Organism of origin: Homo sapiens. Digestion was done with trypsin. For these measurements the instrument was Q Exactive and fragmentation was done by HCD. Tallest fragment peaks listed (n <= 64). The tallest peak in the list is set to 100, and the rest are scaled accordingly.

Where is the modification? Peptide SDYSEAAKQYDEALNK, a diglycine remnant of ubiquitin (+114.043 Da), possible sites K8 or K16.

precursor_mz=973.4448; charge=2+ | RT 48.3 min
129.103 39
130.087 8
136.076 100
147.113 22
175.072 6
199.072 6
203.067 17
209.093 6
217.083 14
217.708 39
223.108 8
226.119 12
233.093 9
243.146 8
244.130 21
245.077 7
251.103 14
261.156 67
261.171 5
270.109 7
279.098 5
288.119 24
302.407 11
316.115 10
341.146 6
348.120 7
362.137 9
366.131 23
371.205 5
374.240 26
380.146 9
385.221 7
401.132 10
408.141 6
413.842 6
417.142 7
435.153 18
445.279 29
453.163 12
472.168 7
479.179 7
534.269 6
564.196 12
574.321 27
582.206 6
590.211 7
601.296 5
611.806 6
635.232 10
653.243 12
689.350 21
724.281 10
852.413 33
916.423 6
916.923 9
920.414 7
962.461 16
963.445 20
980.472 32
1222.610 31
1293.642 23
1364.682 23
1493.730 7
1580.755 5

The modified site is K8, giving SDYSEAAK[+114.0429]QYDEALNK. ion(s): y4 at 445.279, y7 at 852.413 and y8 at 980.472 | fits: K8 | does not fit: K16.

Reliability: secure, 99%
Annotation:
147.113: y1 +K
261.156: y2 +N
374.240: y3 +L
445.279: y4 +A
574.321: y5 +E
689.350: y6 +D
852.413: y7 +Y
980.472: y8 +Q
1222.610: y9 +K[+114.0429]
611.806: y9++
1293.642: y10 +A
1364.682: y11 +A
1493.730: y12 +E
1580.755: y13 +S
203.067: b2 +SD
366.131: b3 +Y
453.163: b4 +S
582.206: b5 +E
653.243: b6 +A
724.281: b7 +A
129.103: y1-H2O
130.087: y1-NH3
243.146: y2-H2O
244.130: y2-NH3
962.461: y8-H2O
963.445: y8-NH3
348.120: b3-H2O
435.153: b4-H2O
564.196: b5-H2O
635.232: b6-H2O
175.072: a2
199.072: internal-SE-H2O
217.083: internal-SE
223.108: internal-YS-CO
233.093: internal-YS-H2O
245.077: internal-DE
251.103: internal-YS
270.109: internal-SEA-H2O
279.098: internal-DY
288.119: internal-SEA
316.115: internal-DEA
362.137: internal-YSE-H2O
371.205: internal-K[+114.0429]Q
380.146: internal-YSE
385.221: internal-AAK[+114.0429]
408.141: internal-YDE
479.179: internal-YDEA
534.269: internal-K[+114.0429]QY
136.076: imm. Y